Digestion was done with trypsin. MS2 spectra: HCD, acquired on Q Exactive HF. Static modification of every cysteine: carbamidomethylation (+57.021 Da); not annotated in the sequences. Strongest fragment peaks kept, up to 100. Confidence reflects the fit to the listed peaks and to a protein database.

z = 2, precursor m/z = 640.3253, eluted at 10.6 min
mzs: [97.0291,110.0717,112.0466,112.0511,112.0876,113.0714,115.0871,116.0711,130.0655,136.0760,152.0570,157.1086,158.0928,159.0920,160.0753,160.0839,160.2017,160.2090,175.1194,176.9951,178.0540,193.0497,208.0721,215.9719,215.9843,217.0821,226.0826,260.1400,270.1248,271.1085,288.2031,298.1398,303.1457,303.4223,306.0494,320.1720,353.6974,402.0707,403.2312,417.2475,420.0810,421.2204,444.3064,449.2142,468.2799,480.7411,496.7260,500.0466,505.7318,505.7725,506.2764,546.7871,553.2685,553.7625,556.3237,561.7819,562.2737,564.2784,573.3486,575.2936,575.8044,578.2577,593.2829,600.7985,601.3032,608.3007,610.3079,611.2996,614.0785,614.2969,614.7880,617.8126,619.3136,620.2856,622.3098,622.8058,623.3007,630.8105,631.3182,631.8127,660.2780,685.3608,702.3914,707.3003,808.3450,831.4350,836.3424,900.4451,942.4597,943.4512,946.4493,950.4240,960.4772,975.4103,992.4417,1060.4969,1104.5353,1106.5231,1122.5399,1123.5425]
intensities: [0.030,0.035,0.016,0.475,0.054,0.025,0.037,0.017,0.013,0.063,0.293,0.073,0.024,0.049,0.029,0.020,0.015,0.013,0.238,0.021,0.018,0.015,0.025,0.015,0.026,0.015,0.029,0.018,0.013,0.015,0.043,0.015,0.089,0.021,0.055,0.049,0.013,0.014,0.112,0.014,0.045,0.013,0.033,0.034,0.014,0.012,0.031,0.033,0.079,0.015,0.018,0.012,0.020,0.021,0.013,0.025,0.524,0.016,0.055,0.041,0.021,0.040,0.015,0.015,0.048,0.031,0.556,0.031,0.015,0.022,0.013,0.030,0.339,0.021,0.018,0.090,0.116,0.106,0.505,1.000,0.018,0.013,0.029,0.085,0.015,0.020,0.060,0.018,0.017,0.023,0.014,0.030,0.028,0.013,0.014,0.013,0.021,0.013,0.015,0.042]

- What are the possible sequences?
  YREEEERLR - 99%

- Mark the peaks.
  - p-NH3++, 631.8127
- p-H2O++, 631.3182
- y1, 175.1194
- b2-NH3, 303.1457
- b5, 707.3003
- y1-H2O, 157.1086
- Y immonium, 136.0760
- b6, 836.3424
- y4, 573.3486
- R-NH3 immonium, 112.0876
- b2, 320.1720
- y2, 288.2031
- b4, 578.2577
- b3, 449.2142
- y3, 444.3064
- b7++, 496.7260
- y5, 702.3914
- y7, 960.4772
- y1-NH3, 158.0928
- y7-NH3, 943.4512
- b8++, 553.2685
- y6, 831.4350
- y7-H2O, 942.4597
- a6, 808.3450
- b7, 992.4417
- a3, 421.2204
- y4-NH3, 556.3237
- y5-NH3, 685.3608
- b7-NH3, 975.4103
- y7++, 480.7411

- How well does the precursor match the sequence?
  Calc. m/z 640.3231, error +3.4 ppm.

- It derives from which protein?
  Negative regulator of genetic competence ClpC/MecB (clpC, A0A0S4KTH2), residues 439 to 447.

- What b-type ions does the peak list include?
  b2, b3, b4, b5, b6, b7 and b8.

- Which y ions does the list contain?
  y1, y2, y3, y4, y5, y6 and y7.